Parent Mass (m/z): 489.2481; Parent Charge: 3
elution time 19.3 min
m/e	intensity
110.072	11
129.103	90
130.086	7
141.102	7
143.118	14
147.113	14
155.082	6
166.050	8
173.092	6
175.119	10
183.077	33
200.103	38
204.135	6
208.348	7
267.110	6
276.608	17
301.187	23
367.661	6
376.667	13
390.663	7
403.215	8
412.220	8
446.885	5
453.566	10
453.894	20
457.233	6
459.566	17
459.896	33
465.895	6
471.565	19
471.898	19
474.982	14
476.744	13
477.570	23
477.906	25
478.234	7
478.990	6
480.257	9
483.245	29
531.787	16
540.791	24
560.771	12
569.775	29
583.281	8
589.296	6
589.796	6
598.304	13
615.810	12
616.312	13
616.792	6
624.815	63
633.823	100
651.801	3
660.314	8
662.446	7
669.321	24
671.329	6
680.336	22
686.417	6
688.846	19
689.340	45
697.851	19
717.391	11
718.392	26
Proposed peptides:
- AQADKEVSAVKPGK with a calcium ion in place of two protons (+37.947 Da); the site is not settled, good
Interpreted peaks:
y1-H2O 129.10
y1-NH3 130.09
y1 147.11
int PG 155.08
b2-NH3 183.08
b2 200.10
y2 204.14
y3 301.19
b7^2+ 390.66
y9^2+ 476.74
prec-H2O^3+ 483.25
y10-H2O^2+ 531.79
y10^2+ 540.79
b11^2+ 583.28
y11-H2O^2+ 589.30
y11-NH3^2+ 589.80
y11^2+ 598.30
y12-H2O^2+ 624.82
y12^2+ 633.82
b13-NH3^2+ 651.80
b13^2+ 660.31
y7 686.42
y13-H2O^2+ 688.85
y13-NH3^2+ 689.34
y13^2+ 697.85

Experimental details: The sample derives from Burkholderia sp. H5.7(2011). The sample: strain: SRS-46; genome: SAMN08567954; material: cells; treatment: uranyl nitrate; dose: 1000 µM uranium; time: 1 day; medium: 4 M medium with 0.04% yeast extract. The protease used was trypsin. Instrument: Q Exactive.